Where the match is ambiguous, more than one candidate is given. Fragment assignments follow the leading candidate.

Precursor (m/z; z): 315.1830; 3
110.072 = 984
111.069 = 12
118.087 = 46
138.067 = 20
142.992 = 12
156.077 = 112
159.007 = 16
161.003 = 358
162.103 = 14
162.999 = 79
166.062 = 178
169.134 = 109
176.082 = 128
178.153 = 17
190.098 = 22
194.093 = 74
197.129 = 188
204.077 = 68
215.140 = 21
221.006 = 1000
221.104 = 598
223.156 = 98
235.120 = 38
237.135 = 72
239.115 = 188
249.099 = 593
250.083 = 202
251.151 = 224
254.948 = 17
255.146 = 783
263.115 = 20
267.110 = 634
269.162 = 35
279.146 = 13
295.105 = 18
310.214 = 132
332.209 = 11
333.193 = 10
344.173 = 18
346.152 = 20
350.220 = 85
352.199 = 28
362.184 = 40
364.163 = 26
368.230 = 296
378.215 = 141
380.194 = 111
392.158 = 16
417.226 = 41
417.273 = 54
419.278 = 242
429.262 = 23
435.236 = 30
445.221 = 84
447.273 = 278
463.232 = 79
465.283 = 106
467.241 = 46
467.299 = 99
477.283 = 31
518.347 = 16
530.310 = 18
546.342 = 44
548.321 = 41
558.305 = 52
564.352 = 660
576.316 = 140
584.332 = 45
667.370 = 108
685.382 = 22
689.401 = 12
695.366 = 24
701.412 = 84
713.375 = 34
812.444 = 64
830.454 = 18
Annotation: 118.09 (y(1)); 255.15 (y(2)); 368.23 (y(3)); 467.30 (y(4)); 564.35 (y(5)); 701.41 (y(6)); 830.45 (y(7)); 380.19 (b(3)); 576.32 (b(5)); 689.40 (b(6)); 237.14 (y(2)-H2O); 350.22 (y(3)-H2O); 812.44 (y(7)-H2O); 362.18 (b(3)-H2O); 558.31 (b(5)-H2O); 215.14 (a(2)); 352.20 (a(3)); 548.32 (a(5)); 310.21 (internal PVL); 346.15 (internal EHP-H2O); 364.16 (internal EHP); 447.27 (internal HPVL); 463.23 (internal EHPV); 110.07 (imm H)
Top hit: LEHPVLHV
Match confidence: 0.99
Modified residues: none | Theoretical neutral mass: 942.5287 Da | Precursor mass error: -1.6 ppm | Protein match: Inactive C-alpha-formylglycine-generating enzyme 2 (SUMF2, Q8NBJ7) | Location: 140-147 | Measured neutral mass: 942.527 Da

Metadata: The sample was taken from Homo sapiens. The sample: strain: ECN90 beta-cell line; material: pancreatic beta cells; treatment: interferon-alpha; fraction: even HPLC fractions pool. No protease digestion was performed before the peptides were measured. Acquisition instrument: Q Exactive HF.